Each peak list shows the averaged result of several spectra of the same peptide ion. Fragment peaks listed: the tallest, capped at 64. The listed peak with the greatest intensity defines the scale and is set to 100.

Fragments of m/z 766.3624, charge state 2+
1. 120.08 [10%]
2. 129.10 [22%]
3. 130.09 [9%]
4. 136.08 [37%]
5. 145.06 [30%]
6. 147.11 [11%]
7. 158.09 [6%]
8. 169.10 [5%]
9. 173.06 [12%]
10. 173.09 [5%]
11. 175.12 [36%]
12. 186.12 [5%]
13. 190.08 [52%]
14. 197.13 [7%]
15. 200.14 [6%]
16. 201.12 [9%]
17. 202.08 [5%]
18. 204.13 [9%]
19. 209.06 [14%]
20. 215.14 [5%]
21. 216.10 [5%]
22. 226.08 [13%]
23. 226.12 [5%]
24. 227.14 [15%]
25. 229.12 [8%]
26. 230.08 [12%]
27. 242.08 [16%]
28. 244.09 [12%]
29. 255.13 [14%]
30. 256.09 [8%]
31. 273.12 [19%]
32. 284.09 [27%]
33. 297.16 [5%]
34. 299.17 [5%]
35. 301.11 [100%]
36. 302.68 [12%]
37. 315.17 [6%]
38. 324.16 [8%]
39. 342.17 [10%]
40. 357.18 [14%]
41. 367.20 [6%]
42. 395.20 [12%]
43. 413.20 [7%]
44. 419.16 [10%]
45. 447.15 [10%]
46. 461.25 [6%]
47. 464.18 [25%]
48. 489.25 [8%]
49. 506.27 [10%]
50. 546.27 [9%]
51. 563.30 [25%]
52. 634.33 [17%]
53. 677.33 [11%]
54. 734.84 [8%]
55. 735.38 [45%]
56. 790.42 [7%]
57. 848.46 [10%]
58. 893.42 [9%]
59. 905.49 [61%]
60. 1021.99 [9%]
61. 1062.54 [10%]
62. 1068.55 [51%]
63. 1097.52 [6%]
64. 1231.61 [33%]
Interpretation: (cm)-NQYYGITAGPAYR
Probability: 0.99
Modified residues: carboxymethylation on the N-terminus
Formula: C69H98N18O22
Calculated monoisotopic mass: 1530.7103 Da
Bond coverage: 10 of 12
Protein match: Outer membrane protein X (ompX, P0A917)
Location: 83-95
Order not shown by the fragments: P10-Y12
Identified fragments: y1 at 175.12; y4 at 506.27; y5 at 563.30; y6 at 634.33; y7 at 735.38; y8 at 848.46; y9 at 905.49; y10 at 1068.55; y11 at 1231.61; b1 at 173.06; b2 at 301.11; b3 at 464.18; y1-17 at 158.09; y4-17 at 489.25; y5-17 at 546.27; b2-17 at 284.09; b3-17 at 447.15; a1 at 145.06; a2 at 273.12; internal PA at 169.10; internal TA at 173.09; internal IT-18 at 197.13; internal IT at 215.14; internal AGP at 226.12; internal AGPA at 297.16; immonium Y at 136.08

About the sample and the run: The sample under study is from Escherichia coli. Fragment ions were generated by HCD.